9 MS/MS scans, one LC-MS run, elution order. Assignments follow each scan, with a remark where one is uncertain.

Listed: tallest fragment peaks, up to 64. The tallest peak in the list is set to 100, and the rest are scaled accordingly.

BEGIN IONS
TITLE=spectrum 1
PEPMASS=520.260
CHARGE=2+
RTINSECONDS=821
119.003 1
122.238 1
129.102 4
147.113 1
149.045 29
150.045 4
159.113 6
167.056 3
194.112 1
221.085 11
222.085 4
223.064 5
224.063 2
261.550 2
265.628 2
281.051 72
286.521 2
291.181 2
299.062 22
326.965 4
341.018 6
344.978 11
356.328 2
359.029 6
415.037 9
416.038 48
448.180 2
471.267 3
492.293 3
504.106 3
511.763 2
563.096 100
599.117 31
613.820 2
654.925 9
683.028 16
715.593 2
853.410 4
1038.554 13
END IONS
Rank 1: unassigned

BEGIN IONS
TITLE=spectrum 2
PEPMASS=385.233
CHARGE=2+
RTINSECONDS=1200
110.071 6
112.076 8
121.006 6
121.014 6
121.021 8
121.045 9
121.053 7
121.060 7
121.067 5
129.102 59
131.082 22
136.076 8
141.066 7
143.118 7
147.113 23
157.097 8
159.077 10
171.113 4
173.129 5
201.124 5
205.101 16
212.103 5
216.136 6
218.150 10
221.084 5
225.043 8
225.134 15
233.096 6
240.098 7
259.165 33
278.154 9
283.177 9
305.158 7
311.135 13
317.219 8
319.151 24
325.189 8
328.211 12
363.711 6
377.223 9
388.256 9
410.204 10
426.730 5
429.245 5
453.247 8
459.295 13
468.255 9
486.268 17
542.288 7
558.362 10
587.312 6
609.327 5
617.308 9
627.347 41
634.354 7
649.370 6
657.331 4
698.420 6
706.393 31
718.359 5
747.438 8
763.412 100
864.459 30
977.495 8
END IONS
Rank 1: NPAGLAVK
Conf.: 50%
Matched peaks:
147.113  y1
317.219  y3
558.362  y6
328.211  y7++
212.103  b2
453.247  b5
129.102  y1-H2O
Likely co-fragmented peptide: GTMTGGGSKVMK/3 at m/z 385.20, with b2 159.077, y2 278.154, y3 377.223, y6 649.370, y7 706.393, y8 763.412, y9 864.459

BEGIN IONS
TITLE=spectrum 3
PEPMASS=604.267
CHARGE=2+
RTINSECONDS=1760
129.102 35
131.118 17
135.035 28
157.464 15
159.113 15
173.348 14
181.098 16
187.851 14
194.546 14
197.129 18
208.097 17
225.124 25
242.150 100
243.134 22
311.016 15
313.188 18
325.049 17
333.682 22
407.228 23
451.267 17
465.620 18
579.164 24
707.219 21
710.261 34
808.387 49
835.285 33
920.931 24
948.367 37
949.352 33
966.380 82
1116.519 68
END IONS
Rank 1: no confident match

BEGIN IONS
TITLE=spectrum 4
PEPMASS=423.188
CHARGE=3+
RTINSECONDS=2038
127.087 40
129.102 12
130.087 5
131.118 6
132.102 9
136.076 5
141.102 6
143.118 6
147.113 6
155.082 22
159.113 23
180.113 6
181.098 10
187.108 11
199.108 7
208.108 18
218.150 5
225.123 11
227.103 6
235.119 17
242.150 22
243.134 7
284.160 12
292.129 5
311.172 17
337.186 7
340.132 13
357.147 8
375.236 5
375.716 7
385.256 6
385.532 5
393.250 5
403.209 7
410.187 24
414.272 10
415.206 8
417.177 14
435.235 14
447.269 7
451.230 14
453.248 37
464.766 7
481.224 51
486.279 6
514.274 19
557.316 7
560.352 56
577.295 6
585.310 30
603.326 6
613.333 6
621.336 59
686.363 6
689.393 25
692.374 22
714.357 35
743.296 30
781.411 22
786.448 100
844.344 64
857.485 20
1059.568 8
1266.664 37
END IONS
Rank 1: unassigned

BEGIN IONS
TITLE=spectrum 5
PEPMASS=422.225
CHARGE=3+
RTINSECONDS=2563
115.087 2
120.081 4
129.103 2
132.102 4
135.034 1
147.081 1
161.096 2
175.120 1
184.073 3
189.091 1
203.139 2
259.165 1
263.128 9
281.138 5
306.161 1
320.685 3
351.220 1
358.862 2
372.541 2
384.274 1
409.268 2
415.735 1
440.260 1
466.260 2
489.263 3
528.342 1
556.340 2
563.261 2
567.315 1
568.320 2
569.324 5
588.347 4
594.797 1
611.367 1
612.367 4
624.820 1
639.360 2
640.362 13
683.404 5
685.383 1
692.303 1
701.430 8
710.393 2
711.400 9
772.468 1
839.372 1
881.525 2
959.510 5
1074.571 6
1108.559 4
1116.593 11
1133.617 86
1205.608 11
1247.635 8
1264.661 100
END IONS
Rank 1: RLRFEQERM
Conf.: 90%
Modified residues: none
Taxon: Homo sapiens
Matched peaks:
306.161  y2
563.261  y4
692.303  y5
839.372  y6
1108.559  y8
415.735  b6++
959.510  b7
409.268  b3-NH3
556.340  b4-NH3
685.383  b5-NH3
1264.661  precursor
120.081  immonium F

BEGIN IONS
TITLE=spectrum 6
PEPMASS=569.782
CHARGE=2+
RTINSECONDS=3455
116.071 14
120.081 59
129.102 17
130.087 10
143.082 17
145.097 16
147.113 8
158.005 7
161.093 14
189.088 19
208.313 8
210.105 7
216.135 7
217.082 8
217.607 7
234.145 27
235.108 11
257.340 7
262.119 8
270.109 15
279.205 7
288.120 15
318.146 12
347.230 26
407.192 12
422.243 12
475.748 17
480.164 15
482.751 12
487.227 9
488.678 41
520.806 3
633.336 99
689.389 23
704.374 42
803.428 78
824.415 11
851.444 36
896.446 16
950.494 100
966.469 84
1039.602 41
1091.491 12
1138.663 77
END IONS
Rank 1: ATDFAPNFQK
Conf.: 99%
Modified residues: none
Taxon: Homo sapiens
Matched peaks:
147.113  y1
422.243  y3
633.336  y5
704.374  y6
851.444  y7
966.469  y8
288.120  b3
129.102  y1-H2O
130.087  y1-NH3
270.109  b3-H2O
145.097  a2
487.227  internal-PNFQ
120.081  immonium F

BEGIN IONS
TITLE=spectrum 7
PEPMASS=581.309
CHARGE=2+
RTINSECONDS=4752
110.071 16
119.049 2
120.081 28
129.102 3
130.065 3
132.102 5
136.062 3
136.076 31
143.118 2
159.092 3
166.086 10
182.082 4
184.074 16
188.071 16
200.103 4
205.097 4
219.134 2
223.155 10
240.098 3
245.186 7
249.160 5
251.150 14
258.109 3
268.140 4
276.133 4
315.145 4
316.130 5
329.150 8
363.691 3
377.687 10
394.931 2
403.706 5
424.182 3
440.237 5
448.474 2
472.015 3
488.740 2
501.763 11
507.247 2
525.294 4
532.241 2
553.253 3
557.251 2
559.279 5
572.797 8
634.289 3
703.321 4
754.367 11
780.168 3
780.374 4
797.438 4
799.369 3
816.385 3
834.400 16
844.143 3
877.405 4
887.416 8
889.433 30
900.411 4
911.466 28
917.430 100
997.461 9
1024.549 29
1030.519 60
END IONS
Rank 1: HLDRTMYLL
Conf.: 85%
Modified residues: none
Taxon: Homo sapiens
Matched peaks:
132.102  y1
245.186  y2
911.466  y7
1024.549  y8
251.150  b2
754.367  b6
377.687  b6++
917.430  b7
1030.519  b8
900.411  b7-NH3
507.247  b8-NH3++
223.155  a2
889.433  a7
572.797  precursor-NH3++
110.071  immonium H
136.076  immonium Y

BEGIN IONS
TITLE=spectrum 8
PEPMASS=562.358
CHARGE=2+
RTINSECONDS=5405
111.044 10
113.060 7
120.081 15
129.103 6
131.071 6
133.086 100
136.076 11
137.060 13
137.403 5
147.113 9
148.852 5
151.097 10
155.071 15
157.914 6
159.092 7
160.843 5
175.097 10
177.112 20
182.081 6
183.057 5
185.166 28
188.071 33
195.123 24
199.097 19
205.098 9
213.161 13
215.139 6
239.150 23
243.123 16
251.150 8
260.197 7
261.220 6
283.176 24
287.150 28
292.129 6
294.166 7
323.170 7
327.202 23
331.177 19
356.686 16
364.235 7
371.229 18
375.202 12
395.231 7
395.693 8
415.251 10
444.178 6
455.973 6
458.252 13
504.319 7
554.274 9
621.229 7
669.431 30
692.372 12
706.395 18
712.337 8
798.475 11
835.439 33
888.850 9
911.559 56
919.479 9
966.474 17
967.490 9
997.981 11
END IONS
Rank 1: IVIEPAQLLK
Conf.: 95%
Modified residues: none
Taxon: Homo sapiens
Matched peaks:
147.113  y1
260.197  y2
669.431  y6
798.475  y7
911.559  y8
213.161  b2
129.103  y1-H2O
185.166  a2

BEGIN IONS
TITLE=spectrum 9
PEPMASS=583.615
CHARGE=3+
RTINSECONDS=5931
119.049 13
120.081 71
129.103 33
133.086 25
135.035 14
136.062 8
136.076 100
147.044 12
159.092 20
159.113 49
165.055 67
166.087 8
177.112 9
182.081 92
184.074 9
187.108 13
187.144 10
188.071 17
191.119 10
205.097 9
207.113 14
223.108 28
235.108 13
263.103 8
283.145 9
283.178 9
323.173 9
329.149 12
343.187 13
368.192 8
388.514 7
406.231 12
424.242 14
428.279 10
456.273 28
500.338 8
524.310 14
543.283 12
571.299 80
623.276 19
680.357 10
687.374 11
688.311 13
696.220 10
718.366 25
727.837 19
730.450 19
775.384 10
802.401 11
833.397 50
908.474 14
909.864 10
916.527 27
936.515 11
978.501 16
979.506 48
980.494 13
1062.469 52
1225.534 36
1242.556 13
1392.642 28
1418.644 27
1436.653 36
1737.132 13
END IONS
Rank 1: none found

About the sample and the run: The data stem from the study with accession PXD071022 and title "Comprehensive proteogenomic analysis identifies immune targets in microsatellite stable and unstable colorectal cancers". The sample originates from Homo sapiens. Sample details: material: primary tumor tissue (colon); clinical group: gastrointestinal stromal tumor; extract: HLA class I peptides (W6/32 immunoprecipitation). The peptides were not produced by a protease digestion step. Analysis was carried out on Orbitrap Ascend.